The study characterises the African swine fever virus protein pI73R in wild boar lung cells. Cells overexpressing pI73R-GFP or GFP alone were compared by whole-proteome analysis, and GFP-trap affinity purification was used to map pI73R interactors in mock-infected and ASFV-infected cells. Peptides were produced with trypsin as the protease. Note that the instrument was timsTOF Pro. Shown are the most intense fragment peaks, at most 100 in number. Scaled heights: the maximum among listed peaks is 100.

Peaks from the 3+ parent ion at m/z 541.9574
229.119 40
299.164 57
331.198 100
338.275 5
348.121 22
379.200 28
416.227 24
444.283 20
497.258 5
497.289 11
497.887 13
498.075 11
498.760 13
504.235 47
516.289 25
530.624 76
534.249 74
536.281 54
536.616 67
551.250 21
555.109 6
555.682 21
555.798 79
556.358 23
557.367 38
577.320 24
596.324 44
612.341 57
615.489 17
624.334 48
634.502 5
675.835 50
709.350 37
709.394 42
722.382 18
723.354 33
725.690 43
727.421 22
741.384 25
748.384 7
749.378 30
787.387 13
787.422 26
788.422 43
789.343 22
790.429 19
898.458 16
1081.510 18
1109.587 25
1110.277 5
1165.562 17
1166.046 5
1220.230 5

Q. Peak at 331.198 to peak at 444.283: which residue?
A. The observed gap, 113.085, agrees with the residue mass of leucine or isoleucine (L/I), 113.084.

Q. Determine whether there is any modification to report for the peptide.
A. Nope.

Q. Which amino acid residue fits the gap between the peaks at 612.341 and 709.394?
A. Subtraction gives 97.053, which matches the residue mass of proline (P) (97.053).

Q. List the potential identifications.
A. KKEEPPQDDIISPK (near certain, 99%)

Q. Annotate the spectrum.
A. 331.198: y3 | 536.616: precursor-NH3 3+ isotope | 612.341: b5 | 536.281: precursor-NH3 3+ | 709.394: b6 | 557.367: y5 | 787.422: y7 | 1109.587: y10 | 444.283: y4 | 898.458: y8-NH3 | 748.384: y13 2+

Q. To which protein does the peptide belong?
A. Nucleolar RNA helicase 2 (DDX21, A0A8D1LWS8), residues 79 to 92.

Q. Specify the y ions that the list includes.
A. y3, y4, y5, y7, y10 and y13.

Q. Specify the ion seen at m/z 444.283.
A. Ion y4 is the peak at m/z 444.283: the last 4 residues (ISPK), charge 1+.